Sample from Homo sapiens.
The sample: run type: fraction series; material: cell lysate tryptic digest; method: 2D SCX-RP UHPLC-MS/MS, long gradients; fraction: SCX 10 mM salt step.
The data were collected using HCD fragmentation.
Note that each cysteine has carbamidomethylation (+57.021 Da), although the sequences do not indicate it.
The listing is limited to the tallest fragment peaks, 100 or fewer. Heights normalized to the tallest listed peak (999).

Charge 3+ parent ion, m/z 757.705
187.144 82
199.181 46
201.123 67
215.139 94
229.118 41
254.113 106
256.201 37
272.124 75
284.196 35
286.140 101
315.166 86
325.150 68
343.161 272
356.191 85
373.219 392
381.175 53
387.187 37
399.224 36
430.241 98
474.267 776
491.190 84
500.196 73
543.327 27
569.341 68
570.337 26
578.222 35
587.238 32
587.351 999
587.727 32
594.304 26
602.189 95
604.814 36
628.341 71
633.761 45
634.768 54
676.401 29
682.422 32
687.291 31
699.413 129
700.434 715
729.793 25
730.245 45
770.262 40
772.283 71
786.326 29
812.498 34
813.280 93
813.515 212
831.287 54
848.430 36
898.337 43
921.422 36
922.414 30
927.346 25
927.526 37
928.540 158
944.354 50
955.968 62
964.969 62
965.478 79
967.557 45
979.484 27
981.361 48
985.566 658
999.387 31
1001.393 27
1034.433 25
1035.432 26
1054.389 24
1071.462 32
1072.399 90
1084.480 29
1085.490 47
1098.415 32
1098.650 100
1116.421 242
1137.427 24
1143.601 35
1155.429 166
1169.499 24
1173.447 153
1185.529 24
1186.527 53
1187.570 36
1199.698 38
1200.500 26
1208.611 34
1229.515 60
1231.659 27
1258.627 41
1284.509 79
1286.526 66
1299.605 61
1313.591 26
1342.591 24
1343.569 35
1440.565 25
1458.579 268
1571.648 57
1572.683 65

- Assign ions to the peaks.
  y3 373.219
y4 474.267
y5 587.351
y6 700.434
y7 813.515
y8 928.540
y9 985.566
y10 1098.650
y11 1199.698
y18++ 964.969
b3 272.124
b4 343.161
b11 1072.399
b12 1173.447
b13 1286.526
b15 1458.579
y3-NH3 356.191
y5-H2O 569.341
y6-H2O 682.422
y9-H2O 967.557
y18-H2O++ 955.968
b3-H2O 254.113
b4-H2O 325.150
b11-H2O 1054.389
b12-H2O 1155.429
b15-H2O 1440.565
a4 315.166
TL-CO internal 187.144
DL-CO internal 201.123
TL internal 215.139
DL internal 229.118
LGD internal 286.140
PAPD internal 381.175
TLGD internal 387.187
LGDL internal 399.224
PDGCGD internal 602.189
y18++ isotope 965.478

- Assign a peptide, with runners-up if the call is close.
  SSPAPDGCGDQTLGDLLLTPTR (prob. 99%)